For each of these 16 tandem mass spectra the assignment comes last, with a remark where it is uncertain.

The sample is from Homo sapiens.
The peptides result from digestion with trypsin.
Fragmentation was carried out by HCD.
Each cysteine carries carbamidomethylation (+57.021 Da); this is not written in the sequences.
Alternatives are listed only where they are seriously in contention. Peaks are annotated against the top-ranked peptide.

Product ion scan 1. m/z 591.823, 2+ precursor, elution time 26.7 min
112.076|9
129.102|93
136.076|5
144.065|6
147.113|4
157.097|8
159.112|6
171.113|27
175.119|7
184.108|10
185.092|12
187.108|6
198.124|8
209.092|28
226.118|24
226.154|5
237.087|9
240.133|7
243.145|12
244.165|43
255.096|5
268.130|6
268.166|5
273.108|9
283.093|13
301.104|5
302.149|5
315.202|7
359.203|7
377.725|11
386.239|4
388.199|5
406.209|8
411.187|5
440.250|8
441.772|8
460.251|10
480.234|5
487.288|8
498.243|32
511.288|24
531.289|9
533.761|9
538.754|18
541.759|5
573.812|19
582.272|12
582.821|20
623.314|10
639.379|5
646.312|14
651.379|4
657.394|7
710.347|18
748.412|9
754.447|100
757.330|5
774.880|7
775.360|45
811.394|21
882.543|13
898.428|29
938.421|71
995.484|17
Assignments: 129.10 [y1-H2O] | 144.07 [a1] | 147.11 [y1] | 226.15 [y2-H2O] | 240.13 [internal AAP] | 244.17 [y2] | 268.17 [internal PAV] | 273.11 [a2] | 283.09 [b2-H2O] | 301.10 [b2] | 315.20 [y3] | 377.73 [y8^2+] | 386.24 [y4] | 411.19 [b3-H2O] | 440.25 [internal PAVTA] | 441.77 [y9^2+] | 487.29 [y5] | 511.29 [internal PAVTAA] | 582.82 [precursor-H2O^2+] | 639.38 [y7-H2O] | 657.39 [y7] | 754.45 [y8] | 882.54 [y9]
First choice: (ac)-EEKPAVTAAPK
Confidence in the match: very high
Elemental formula: C52H87N13O18
Intensity explained: 42%
Source protein: Alpha-crystallin B chain (CRYAB, P02511)
Precursor neutral mass: 1181.631 Da

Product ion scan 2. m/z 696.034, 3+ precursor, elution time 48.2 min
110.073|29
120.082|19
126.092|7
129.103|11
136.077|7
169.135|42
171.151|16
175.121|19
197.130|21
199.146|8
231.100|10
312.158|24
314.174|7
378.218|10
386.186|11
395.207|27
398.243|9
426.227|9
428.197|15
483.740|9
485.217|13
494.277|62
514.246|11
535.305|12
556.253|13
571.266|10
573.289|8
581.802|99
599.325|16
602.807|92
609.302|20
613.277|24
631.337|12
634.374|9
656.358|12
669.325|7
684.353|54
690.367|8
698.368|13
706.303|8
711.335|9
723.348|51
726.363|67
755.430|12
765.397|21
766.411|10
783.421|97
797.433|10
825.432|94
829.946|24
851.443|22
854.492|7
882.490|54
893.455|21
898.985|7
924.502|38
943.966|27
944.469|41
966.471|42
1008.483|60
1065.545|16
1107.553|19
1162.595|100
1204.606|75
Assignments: 110.07 [Imm-H] | 120.08 [Imm-F] | 136.08 [Imm-Y] | 169.14 [internal VP-CO] | 171.15 [internal VV-CO] | 175.12 [y1] | 197.13 [internal VP] | 199.15 [internal VV] | 312.16 [internal PVD] | 395.21 [y3] | 426.23 [y7^2+] | 428.20 [b3] | 483.74 [y8^2+] | 485.22 [b4] | 494.28 [y4] | 556.25 [b5] | 573.29 [y10-NH3^2+] | 581.80 [y10^2+] | 599.33 [y17^3+] | 609.30 [y5] | 613.28 [b6] | 631.34 [y11^2+] | 669.33 [internal PVDKND] | 698.37 [a7] | 723.35 [y6] | 726.36 [b7] | 797.43 [a8] | 825.43 [b8] | 829.95 [y16^2+] | 851.44 [y7] | 924.50 [b9] | 966.47 [y8] | 1065.55 [y9] | 1162.60 [y10]
First choice: (ac)-TFHGAGLVVPVDKNDVGYR
Confidence in the match: very high
Elemental formula: C94H144N26O28
Intensity explained: 57%
Source protein: Histone PARylation factor 1 (HPF1, Q9NWY4)
Precursor neutral mass: 2085.080 Da

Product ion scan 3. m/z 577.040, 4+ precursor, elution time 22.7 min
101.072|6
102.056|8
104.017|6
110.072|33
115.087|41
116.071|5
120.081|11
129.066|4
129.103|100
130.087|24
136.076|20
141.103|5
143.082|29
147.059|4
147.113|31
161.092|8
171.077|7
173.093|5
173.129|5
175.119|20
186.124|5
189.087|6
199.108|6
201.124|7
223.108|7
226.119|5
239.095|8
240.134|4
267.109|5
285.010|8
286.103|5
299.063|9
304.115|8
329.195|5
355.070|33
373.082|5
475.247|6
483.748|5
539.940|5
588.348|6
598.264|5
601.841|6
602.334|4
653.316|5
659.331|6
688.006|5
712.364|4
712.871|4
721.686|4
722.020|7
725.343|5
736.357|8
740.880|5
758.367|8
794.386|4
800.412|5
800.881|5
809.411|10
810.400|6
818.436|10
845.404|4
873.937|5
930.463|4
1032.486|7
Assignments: 102.06 [Imm-E] | 110.07 [Imm-H] | 115.09 [a2] | 120.08 [Imm-F] | 129.10 [y1-H2O] | 130.09 [y1-NH3] | 136.08 [Imm-Y] | 143.08 [b2] | 147.11 [y1] | 226.12 [b3-H2O] | 286.10 [internal TSD-H2O] | 304.12 [internal TSD] | 539.94 [y12^3+] | 601.84 [y9^2+] | 688.01 [y16^3+] | 721.69 [y17^3+] | 722.02 [y17^3+ iso1] | 740.88 [y11^2+] | 800.41 [y12-H2O^2+] | 809.41 [y12^2+] | 873.94 [y13^2+]
First choice: AATSDLEHYDKTRHEEFKK
Confidence in the match: high
Elemental formula: C100H153N29O34
Intensity explained: 56%
Source protein: Nucleobindin-2 (NUCB2, P80303)
Precursor neutral mass: 2304.131 Da

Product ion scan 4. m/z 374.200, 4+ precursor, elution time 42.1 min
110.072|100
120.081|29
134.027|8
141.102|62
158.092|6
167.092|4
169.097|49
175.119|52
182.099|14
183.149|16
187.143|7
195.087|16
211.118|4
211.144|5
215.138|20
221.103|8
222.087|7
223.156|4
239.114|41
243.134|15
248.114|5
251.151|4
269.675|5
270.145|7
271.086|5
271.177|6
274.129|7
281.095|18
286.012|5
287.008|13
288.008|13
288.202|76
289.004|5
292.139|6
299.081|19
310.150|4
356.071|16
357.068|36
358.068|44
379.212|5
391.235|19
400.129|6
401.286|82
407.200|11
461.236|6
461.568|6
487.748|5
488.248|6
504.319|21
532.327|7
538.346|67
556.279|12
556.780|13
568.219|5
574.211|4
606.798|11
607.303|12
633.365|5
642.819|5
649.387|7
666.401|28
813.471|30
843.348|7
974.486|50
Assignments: 110.07 [Imm-H] | 120.08 [Imm-F] | 141.10 [internal PA-CO] | 158.09 [y1-NH3] | 169.10 [internal PA] | 175.12 [y1] | 183.15 [a2] | 211.12 [internal TH-CO] | 211.14 [b2] | 221.10 [internal TH-H2O] | 223.16 [internal HL-CO] | 239.11 [internal TH] | 251.15 [internal HL] | 269.68 [y4^2+] | 270.15 [internal PAT] | 271.18 [y2-NH3] | 288.20 [y2] | 292.14 [internal ATH-H2O] | 310.15 [internal ATH] | 401.29 [y3] | 407.20 [internal PATH] | 538.35 [y4] | 666.40 [y5] | 813.47 [y6]
First choice: LPATHCFQHLLR isolated at M+1
Confidence in the match: high
Elemental formula: C67H105N21O16S
Intensity explained: 59%
Source protein: Ras and Rab interactor 1 (RIN1, Q13671)
Precursor neutral mass: 1492.771 Da (M+1 peak)

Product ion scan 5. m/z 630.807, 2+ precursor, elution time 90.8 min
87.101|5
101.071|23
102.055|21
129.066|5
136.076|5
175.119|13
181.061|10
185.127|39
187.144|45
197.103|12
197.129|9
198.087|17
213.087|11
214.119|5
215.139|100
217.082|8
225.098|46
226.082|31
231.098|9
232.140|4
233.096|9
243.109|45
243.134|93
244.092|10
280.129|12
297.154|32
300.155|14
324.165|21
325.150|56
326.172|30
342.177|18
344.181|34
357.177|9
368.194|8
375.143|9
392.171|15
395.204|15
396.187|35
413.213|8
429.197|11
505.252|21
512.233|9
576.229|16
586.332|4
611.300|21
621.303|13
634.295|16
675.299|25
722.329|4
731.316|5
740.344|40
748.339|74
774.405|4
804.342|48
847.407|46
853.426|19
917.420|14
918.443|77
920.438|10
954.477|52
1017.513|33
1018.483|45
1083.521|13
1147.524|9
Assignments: 101.07 [a1] | 102.06 [Imm-E] | 175.12 [y1] | 214.12 [internal NV] | 215.14 [internal EL-CO] | 225.10 [b2-H2O] | 226.08 [b2-NH3] | 232.14 [y2] | 243.11 [b2] | 243.13 [internal EL] | 244.09 [internal NE] | 324.17 [b3-H2O] | 325.15 [b3-NH3] | 342.18 [b3] | 357.18 [internal NEL] | 375.14 [y3-NH3] | 392.17 [y3] | 395.20 [b4-H2O] | 396.19 [b4-NH3] | 413.21 [b4] | 505.25 [y4] | 621.30 [precursor-H2O^2+] | 634.30 [y5] | 731.32 [y6-NH3] | 748.34 [y6] | 847.41 [y7] | 918.44 [y8] | 1017.51 [y9]
First choice: QNVAVNELCGR isolated at M+1
Confidence in the match: high
Elemental formula: C50H86N18O18S
Intensity explained: 57%
Source protein: Zyxin (ZYX, Q15942)
Precursor neutral mass: 1259.599 Da (M+1 peak)

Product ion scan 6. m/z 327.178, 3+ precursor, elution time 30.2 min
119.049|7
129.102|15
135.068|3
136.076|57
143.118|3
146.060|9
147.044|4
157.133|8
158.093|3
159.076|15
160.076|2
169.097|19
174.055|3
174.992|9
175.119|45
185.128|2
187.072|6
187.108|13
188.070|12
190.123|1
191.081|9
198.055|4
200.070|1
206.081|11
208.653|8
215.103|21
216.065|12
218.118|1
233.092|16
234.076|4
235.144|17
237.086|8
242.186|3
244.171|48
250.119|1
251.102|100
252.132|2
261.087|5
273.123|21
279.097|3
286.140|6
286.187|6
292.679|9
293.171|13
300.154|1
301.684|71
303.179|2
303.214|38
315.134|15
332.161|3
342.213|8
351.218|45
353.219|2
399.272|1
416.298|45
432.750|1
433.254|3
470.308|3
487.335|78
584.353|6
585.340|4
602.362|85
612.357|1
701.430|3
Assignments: 136.08 [Imm-Y] | 157.13 [internal AL-CO] | 158.09 [y1-NH3] | 159.08 [internal DA-CO] | 175.12 [y1] | 185.13 [internal AL] | 187.07 [internal DA] | 187.11 [internal VD-CO] | 208.65 [y3^2+] | 215.10 [internal VD] | 242.19 [internal LK] | 244.17 [y4^2+] | 251.10 [a2] | 261.09 [b2-H2O] | 279.10 [b2] | 286.14 [internal VDA] | 286.19 [y2-NH3] | 292.68 [y5-H2O^2+] | 293.17 [y5-NH3^2+] | 300.15 [internal DAL] | 301.68 [y5^2+] | 303.21 [y2] | 342.21 [y6-H2O^2+] | 351.22 [y6^2+] | 399.27 [y3-NH3] | 416.30 [y3] | 432.75 [y7^2+] | 470.31 [y4-NH3] | 487.34 [y4] | 584.35 [y5-H2O] | 585.34 [y5-NH3] | 602.36 [y5] | 701.43 [y6]
First choice: N(deam)YVDALKR
Confidence in the match: very high
Elemental formula: C43H70N12O14
Intensity explained: 78%
Source protein: Rho guanine nucleotide exchange factor 10 (ARHGEF10, O15013)
Precursor neutral mass: 978.512 Da

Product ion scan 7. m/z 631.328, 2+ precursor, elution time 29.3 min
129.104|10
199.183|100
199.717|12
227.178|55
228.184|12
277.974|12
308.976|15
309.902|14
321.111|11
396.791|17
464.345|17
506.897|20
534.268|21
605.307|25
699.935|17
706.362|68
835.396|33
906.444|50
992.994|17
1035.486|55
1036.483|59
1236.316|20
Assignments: 199.18 [a2] | 227.18 [b2] | 534.27 [y5] | 605.31 [y6] | 706.36 [y7] | 835.40 [y8] | 906.44 [y9] | 1035.49 [y10] | 1036.48 [y10 iso1]
First choice: LLQ(deam)AETASNSAR
Confidence in the match: high
Elemental formula: C51H88N16O21
Intensity explained: 71%
Source protein: Nuclear mitotic apparatus protein 1 (NUMA1, Q14980)
Precursor neutral mass: 1260.641 Da

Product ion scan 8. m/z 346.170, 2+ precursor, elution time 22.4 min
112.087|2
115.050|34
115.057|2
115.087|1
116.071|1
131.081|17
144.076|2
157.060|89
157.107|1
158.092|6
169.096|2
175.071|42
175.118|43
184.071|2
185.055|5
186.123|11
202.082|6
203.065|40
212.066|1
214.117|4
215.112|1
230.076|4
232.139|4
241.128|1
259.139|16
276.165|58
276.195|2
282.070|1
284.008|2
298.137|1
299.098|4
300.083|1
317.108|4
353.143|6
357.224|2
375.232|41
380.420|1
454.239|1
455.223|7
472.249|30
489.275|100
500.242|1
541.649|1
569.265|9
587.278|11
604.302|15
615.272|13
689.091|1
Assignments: 112.09 [Imm-R-NH3] | 157.11 [y1-H2O] | 158.09 [y1-NH3] | 175.07 [a2] | 175.12 [y1] | 185.06 [b2-H2O] | 186.12 [internal NV-CO] | 202.08 [internal DN-CO] | 203.07 [b2] | 214.12 [internal NV] | 230.08 [internal DN] | 259.14 [y2-NH3] | 276.17 [y2] | 299.10 [b3-H2O] | 300.08 [b3-NH3] | 317.11 [b3] | 357.22 [y3-H2O] | 375.23 [y3] | 472.25 [y4-NH3] | 489.28 [y4] | 587.28 [y5-NH3] | 604.30 [y5]
First choice: SDNVTR
Confidence in the match: very high
Elemental formula: C26H46N10O12
Intensity explained: 69%
Precursor neutral mass: 690.325 Da

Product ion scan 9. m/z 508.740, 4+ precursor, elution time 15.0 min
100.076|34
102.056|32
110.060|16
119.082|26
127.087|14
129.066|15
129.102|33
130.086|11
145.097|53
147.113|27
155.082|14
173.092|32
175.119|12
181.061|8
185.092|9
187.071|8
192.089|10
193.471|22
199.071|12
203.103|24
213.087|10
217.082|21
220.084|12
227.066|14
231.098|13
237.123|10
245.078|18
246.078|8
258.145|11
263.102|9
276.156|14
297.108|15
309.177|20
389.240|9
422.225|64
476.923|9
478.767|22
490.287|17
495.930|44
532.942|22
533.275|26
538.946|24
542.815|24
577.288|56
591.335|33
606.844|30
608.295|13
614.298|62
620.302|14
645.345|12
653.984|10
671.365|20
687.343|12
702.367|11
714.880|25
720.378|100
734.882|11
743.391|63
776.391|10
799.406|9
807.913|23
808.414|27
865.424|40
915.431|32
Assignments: 102.06 [Imm-E] | 145.10 [a2] | 155.08 [b2-H2O] | 173.09 [b2] | 175.12 [y1] | 187.07 [internal EG] | 199.07 [internal SE-H2O] | 203.10 [internal TE-CO] | 213.09 [internal TE-H2O] | 217.08 [internal SE] | 227.07 [internal ED-H2O] | 231.10 [internal TE] | 245.08 [internal ED] | 309.18 [y5^2+] | 422.23 [y7^2+] | 476.92 [y12^3+] | 478.77 [y8^2+] | 495.93 [y13^3+] | 538.95 [y14^3+] | 542.82 [y9^2+] | 577.29 [y15^3+] | 606.84 [y10^2+] | 620.30 [y16^3+] | 653.98 [y17^3+] | 671.37 [y11^2+] | 714.88 [y12^2+] | 734.88 [y13-NH3^2+] | 743.39 [y13^2+] | 799.41 [y14-NH3^2+] | 807.91 [y14^2+] | 808.41 [y14^2+ iso1] | 865.42 [y15^2+]
First choice: ATEDEGSEQKIPEATNRR isolated at M+1
Confidence in the match: high
Elemental formula: C81H135N27O34
Intensity explained: 55%
Source protein: Antithrombin-III (SERPINC1, P01008)
Precursor neutral mass: 2030.931 Da (M+1 peak)

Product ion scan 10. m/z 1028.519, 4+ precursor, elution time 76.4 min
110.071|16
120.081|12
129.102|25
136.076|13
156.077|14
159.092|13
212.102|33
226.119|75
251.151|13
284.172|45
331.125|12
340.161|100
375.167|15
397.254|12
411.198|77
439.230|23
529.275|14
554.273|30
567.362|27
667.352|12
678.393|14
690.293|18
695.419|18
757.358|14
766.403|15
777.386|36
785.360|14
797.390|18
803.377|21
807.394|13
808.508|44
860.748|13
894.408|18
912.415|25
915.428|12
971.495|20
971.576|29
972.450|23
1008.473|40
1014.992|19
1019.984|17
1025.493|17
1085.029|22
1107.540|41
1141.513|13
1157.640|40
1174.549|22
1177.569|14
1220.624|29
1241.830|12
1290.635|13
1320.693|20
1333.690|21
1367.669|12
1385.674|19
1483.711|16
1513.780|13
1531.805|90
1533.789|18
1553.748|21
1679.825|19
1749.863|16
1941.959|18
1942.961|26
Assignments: 110.07 [Imm-H] | 129.10 [y1-H2O] | 136.08 [Imm-Y] | 159.09 [Imm-W] | 284.17 [y2] | 331.13 [internal SEN] | 340.16 [internal PQN] | 375.17 [internal PNY] | 397.25 [y3] | 411.20 [internal PQNA] | 439.23 [internal PQNV] | 567.36 [y5] | 678.39 [y6-NH3] | 690.29 [b6] | 695.42 [y6] | 757.36 [b13^2+] | 766.40 [y12^2+] | 785.36 [b7-H2O] | 803.38 [b7] | 808.51 [y7] | 971.50 [y16^2+] | 971.58 [y8] | 1019.98 [b18-NH3^2+] | 1085.03 [b19^2+] | 1157.64 [y9] | 1174.55 [b10] | 1320.69 [y10] | 1531.81 [y12] | 1941.96 [y16] | 1942.96 [y16 iso1]
First choice: STDKEEIKDQPQNVSENLLPQNAPNYWYLQGLIHK isolated at M+1
Confidence in the match: low
Competing matches: STDKEEIKDQPQNVSEN(deam)LLPQNAPNYWYLQGLIHK (very low); STDKEEIKDQPQN(deam)VSENLLPQNAPNYWYLQGLIHK (very low); STDKEEIKDQPQ(deam)NVSENLLPQNAPNYWYLQGLIHK (very low)
Source protein: Interferon-induced protein with tetratricopeptide repeats 3 (IFIT3, O14879)
Precursor neutral mass: 4110.047 Da (M+1 peak)

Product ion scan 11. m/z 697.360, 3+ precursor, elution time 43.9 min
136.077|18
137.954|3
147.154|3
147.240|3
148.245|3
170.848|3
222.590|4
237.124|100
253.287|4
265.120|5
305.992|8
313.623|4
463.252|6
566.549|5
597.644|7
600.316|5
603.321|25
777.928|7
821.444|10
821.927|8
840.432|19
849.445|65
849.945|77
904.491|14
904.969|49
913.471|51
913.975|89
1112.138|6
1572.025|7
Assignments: 136.08 [Imm-Y] | 237.12 [a2] | 265.12 [b2] | 463.25 [y5] | 600.32 [y6] | 840.43 [y16-H2O^2+] | 849.45 [y16^2+] | 849.95 [y16^2+ iso1] | 904.97 [y17-NH3^2+] | 913.47 [y17^2+] | 913.98 [y17^2+ iso1]
First choice: TYQGSYGFRLGFLHSGTAK
Confidence in the match: low
Precursor neutral mass: 2089.058 Da

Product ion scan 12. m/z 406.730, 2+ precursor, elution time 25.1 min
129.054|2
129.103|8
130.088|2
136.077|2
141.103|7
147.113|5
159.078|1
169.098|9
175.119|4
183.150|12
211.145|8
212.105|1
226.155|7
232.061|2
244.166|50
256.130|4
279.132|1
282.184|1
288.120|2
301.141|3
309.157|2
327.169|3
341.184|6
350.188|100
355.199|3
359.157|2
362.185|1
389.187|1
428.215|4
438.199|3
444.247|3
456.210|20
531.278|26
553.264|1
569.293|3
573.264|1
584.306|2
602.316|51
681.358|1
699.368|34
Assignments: 129.10 [y1-H2O] | 130.09 [y1-NH3] | 141.10 [internal PA-CO] | 147.11 [y1] | 159.08 [internal AS] | 169.10 [internal PA] | 183.15 [a2] | 211.15 [b2] | 226.16 [y2-H2O] | 244.17 [y2] | 256.13 [internal PAS] | 282.18 [b3] | 288.12 [internal SAE] | 327.17 [internal PASA] | 341.18 [y7-H2O^2+] | 350.19 [y7^2+] | 355.20 [y3-H2O] | 359.16 [internal ASAE] | 444.25 [y4] | 456.21 [internal PASAE] | 531.28 [y5] | 553.26 [internal PASAEP] | 569.29 [b6] | 584.31 [y6-H2O] | 602.32 [y6] | 681.36 [y7-H2O] | 699.37 [y7]
First choice: LPASAEPK
Confidence in the match: very high
Elemental formula: C36H61N9O12
Intensity explained: 93%
Source protein: Orofacial cleft 1 candidate gene 1 protein (OFCC1, Q8IZS5)
Precursor neutral mass: 811.445 Da

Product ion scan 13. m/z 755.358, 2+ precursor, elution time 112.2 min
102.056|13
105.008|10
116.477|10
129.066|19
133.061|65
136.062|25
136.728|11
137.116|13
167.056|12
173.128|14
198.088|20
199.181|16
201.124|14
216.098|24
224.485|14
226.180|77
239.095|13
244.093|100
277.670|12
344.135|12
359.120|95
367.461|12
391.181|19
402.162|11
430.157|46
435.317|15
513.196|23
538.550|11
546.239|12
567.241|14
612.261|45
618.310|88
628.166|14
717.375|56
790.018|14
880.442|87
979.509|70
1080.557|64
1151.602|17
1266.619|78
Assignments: 102.06 [Imm-E] | 173.13 [internal TV-CO] | 201.12 [internal TV] | 216.10 [a2] | 244.09 [b2] | 359.12 [b3] | 391.18 [y3] | 402.16 [a4] | 430.16 [b4] | 513.20 [b5-H2O] | 612.26 [b6-H2O] | 618.31 [y6] | 717.38 [y7] | 880.44 [y8] | 979.51 [y9] | 1080.56 [y10] | 1151.60 [y11] | 1266.62 [y12]
First choice: N(deam)QDATVYVGGLDEK
Confidence in the match: moderate
Competing matches: NQ(deam)DATVYVGGLDEK (very low)
These differ only in where the modification sits.
Source protein: Splicing factor 3B subunit 4 (SF3B4, Q15427)
Precursor neutral mass: 1508.701 Da

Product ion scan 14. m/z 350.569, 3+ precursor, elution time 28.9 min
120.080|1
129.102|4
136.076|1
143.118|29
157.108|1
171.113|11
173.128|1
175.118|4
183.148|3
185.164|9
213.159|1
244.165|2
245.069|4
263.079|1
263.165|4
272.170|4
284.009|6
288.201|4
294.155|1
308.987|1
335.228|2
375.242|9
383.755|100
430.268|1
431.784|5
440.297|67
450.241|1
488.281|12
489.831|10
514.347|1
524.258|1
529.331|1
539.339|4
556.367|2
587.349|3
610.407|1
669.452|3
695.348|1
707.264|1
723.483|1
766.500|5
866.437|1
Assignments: 143.12 [a2] | 157.11 [y1-H2O] | 171.11 [b2] | 175.12 [y1] | 185.16 [internal VI-CO] | 213.16 [internal VI] | 272.17 [y2] | 335.23 [y5^2+] | 375.24 [y6-NH3^2+] | 383.76 [y6^2+] | 431.78 [y7-NH3^2+] | 440.30 [y7^2+] | 489.83 [y8^2+] | 539.34 [y4-NH3] | 556.37 [y4] | 669.45 [y5] | 766.50 [y6]
First choice: AVIPLKRPR
Confidence in the match: very high
Elemental formula: C48H88N16O10
Intensity explained: 81%
Source protein: RNA-binding Raly-like protein (RALYL, Q86SE5)
Precursor neutral mass: 1048.685 Da

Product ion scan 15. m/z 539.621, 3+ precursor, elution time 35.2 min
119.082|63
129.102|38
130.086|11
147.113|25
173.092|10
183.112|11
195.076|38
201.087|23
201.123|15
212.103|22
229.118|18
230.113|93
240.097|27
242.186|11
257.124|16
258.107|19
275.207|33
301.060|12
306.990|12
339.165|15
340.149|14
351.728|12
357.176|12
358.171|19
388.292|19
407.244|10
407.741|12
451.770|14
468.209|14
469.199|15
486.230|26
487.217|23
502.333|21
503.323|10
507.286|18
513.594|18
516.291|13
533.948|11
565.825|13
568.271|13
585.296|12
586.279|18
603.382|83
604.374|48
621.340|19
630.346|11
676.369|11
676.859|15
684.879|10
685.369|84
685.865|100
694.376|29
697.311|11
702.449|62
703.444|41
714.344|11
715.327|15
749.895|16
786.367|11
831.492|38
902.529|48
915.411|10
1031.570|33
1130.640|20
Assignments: 129.10 [y1-H2O] | 130.09 [y1-NH3] | 147.11 [y1] | 173.09 [internal EA-CO] | 183.11 [internal VT-H2O] | 201.09 [internal EA] | 201.12 [internal VT] | 212.10 [b2-H2O] | 229.12 [internal Q(deam)V] | 230.11 [b2] | 242.19 [internal IK] | 257.12 [internal QQ] | 258.11 [internal QQ(deam)] | 275.21 [y2] | 351.73 [y6^2+] | 357.18 [internal QQ(deam)V] | 358.17 [b3] | 388.29 [y3] | 407.24 [y7-H2O^2+] | 407.74 [y7-NH3^2+] | 451.77 [y8^2+] | 469.20 [b4-H2O] | 487.22 [b4] | 502.33 [y4] | 507.29 [y9-H2O^2+] | 516.29 [y9^2+] | 533.95 [precursor-NH3^3+] | 565.83 [y10^2+] | 568.27 [b5-H2O] | 586.28 [b5] | 603.38 [y5] | 621.34 [y11-H2O^2+] | 630.35 [y11^2+] | 685.37 [y12-H2O^2+] | 685.87 [y12-NH3^2+] | 694.38 [y12^2+] | 697.31 [b6-H2O] | 702.45 [y6] | 715.33 [b6] | 749.90 [y13-NH3^2+] | 786.37 [b7] | 831.49 [y7] | 902.53 [y8] | 915.41 [b8] | 1031.57 [y9] | 1130.64 [y10]
First choice: TQQQ(deam)VEAEVTNIKK
Confidence in the match: very high
Elemental formula: C68H117N19O26
Intensity explained: 75%
Source protein: COP9 signalosome complex subunit 7b (COPS7B, Q9H9Q2)
Precursor neutral mass: 1615.841 Da

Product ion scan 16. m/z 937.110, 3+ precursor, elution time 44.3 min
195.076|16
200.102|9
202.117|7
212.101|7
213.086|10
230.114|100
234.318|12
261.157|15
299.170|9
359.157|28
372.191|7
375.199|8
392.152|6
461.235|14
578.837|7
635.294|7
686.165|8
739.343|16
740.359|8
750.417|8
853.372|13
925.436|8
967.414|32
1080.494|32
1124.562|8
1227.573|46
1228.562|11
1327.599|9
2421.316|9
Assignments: 200.10 [internal AQ] | 202.12 [a2] | 212.10 [b2-H2O] | 213.09 [b2-NH3] | 230.11 [b2] | 261.16 [y2] | 299.17 [internal VAQ] | 359.16 [b3] | 372.19 [y3-H2O] | 461.24 [y4] | 853.37 [y7] | 967.41 [y8] | 1080.49 [y9] | 1227.57 [y10]
First choice: TQEPTQQHFSVAQVFLNNYDAENK isolated at M+1
Confidence in the match: low
Competing matches: TQEPTQQ(deam)HFSVAQVFLNNYDAENK (very low); TQEPTQ(deam)QHFSVAQVFLNNYDAENK (very low); TQEPTQQHFSVAQ(deam)VFLNNYDAENK (very low)
Source protein: Myeloblastin (PRTN3, P24158)
Precursor neutral mass: 2808.308 Da (M+1 peak)